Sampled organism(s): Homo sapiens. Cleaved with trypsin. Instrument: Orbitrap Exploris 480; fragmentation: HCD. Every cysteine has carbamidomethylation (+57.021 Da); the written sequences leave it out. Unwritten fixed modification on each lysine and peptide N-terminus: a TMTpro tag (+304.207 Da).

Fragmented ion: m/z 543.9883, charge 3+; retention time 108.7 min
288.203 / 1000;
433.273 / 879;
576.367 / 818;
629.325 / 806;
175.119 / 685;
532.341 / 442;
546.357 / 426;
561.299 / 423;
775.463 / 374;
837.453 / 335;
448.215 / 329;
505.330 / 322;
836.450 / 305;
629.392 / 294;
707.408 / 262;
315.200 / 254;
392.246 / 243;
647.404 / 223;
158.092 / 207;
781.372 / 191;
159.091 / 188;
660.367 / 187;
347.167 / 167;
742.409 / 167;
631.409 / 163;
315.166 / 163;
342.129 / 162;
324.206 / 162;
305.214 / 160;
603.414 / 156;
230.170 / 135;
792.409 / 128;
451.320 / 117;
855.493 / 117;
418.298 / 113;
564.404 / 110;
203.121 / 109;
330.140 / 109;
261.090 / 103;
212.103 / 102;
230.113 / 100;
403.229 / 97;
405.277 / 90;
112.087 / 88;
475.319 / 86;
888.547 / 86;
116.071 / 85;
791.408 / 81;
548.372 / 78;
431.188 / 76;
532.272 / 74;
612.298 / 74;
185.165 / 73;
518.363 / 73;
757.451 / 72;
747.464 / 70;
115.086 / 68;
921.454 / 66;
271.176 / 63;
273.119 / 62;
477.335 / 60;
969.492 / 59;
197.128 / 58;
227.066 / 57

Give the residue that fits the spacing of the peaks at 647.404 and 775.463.
It works out to 128.059, which fits glutamine (Q) (residue mass 128.059).

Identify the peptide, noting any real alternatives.
QITQLLPEDLR
Match probability: 99%

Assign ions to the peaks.
112.087 = immonium R-NH3, 158.092 = y1-NH3, 175.119 = y1, 212.103 = internal TQ-H2O, 230.113 = internal TQ, 271.176 = y2-NH3, 288.203 = y2, 305.214 = intact tag, 315.166 = y5^2, 342.129 = internal PED, 403.229 = y3, 405.277 = a1, 433.273 = b1, 518.363 = a2, 532.272 = y4, 546.357 = b2, 612.298 = y5-NH3, 629.325 = y5, 629.392 = b3-H2O, 647.404 = b3, 742.409 = y6, 747.464 = a4, 757.451 = b4-H2O, 775.463 = b4, 855.493 = y7, 888.547 = b5

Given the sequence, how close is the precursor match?
The m/z calculates to 543.9880, so the error is +0.5 ppm.

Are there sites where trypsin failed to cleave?
It has none.